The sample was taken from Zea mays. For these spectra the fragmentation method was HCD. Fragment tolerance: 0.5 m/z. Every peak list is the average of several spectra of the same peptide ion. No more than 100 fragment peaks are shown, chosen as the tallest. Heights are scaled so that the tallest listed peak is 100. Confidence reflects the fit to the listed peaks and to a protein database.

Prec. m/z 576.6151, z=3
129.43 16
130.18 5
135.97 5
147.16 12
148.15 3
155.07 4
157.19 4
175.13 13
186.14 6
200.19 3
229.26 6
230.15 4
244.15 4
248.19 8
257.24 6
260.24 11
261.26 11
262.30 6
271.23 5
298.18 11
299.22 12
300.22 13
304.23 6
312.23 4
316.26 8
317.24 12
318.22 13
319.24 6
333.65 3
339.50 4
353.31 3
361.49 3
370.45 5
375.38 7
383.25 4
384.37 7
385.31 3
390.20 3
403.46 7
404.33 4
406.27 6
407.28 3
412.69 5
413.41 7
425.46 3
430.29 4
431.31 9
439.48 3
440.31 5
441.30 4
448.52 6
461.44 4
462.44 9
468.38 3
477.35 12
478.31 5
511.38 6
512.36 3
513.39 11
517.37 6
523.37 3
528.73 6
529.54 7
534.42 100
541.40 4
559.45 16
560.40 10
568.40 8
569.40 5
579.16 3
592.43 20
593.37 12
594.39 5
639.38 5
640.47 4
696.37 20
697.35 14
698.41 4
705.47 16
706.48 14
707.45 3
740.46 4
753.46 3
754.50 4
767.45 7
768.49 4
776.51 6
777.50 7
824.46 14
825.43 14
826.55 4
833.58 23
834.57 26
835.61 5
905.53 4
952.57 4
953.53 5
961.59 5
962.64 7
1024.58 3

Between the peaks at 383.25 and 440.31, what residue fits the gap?
A residue mass of 57.02, that of glycine (G), matches the observed gap of 57.06.

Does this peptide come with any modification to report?
No.

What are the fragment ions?
y1 +K 147.16
y2 +T 248.19
y4 +SA 406.27
y5 +A 477.35
y6 +D 592.43
y7 +L 705.47
y8 +A 776.51
y9 +G 833.58
y11 +GA 961.59
y19²⁺ 777.50
b2 +SS 175.13
b3 +H 312.23
b4 +A 383.25
b5 +G 440.31
b6 +A 511.38
b7 +G 568.40
b8 +A 639.38
b9 +G 696.37
b10 +A 767.45
b11 +G 824.46
b13 +AG 952.57
y5 13C 478.31

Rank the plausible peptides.
SSHAGAGAGAGAGALDASATK
Confidence: very strong

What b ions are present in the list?
b2, b3, b4, b5, b6, b7, b8, b9, b10, b11 and b13.

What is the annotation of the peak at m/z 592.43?
What appears at m/z 592.43 is y6, namely the last 6 residues (DASATK), charge 1+.